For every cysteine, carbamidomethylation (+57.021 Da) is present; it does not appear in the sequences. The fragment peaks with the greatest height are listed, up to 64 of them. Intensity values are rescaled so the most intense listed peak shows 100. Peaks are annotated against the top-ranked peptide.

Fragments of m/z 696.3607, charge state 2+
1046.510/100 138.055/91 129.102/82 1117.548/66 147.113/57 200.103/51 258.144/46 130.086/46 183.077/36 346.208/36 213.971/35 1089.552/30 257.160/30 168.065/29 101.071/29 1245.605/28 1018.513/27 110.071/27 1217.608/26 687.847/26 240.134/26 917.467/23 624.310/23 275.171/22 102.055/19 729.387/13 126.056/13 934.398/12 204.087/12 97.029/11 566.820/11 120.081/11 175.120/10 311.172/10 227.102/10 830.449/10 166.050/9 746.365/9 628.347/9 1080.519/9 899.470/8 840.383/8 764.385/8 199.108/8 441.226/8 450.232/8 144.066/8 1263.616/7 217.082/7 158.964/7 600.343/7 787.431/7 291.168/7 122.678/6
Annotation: y1+ = 147.11, y2+ = 275.17, y3+ = 346.21, y7+ = 764.39, y10++ = 566.82, b6+ = 628.35, b7+ = 729.39, b9+ = 917.47, b10+ = 1046.51, b11+ = 1117.55, b12+ = 1245.61, y1-H2O+ = 129.10, y1-NH3+ = 130.09, y2-H2O+ = 257.16, y2-NH3+ = 258.14, y7-H2O+ = 746.37, b9-H2O++ = 450.23, a6+ = 600.34, a10+ = 1018.51, a11+ = 1089.55, a12+ = 1217.61, precursor-NH3++ = 687.85, int(AQ) = 200.10, int(SE) = 217.08, imm(Q) = 101.07, imm(E) = 102.06
Best candidate: SGDRVLTTSEAQK
How sure: almost certain
Theoretical neutral mass: 1390.7052 Da
Backbone bonds with an ion: 7 of 12
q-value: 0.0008
Protein: Uncharacterized protein (DPMN_176532, A0A9D4E9N2)
Measured neutral mass: 1390.707 Da

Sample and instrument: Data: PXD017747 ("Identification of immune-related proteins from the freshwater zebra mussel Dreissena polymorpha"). Species of origin: Dreissena polymorpha. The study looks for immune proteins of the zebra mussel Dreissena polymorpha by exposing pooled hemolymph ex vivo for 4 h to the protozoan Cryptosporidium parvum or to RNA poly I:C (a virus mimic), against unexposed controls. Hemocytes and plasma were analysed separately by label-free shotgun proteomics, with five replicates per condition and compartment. Cleaved with trypsin. The mass spectrometer used for acquisition was Q Exactive HF.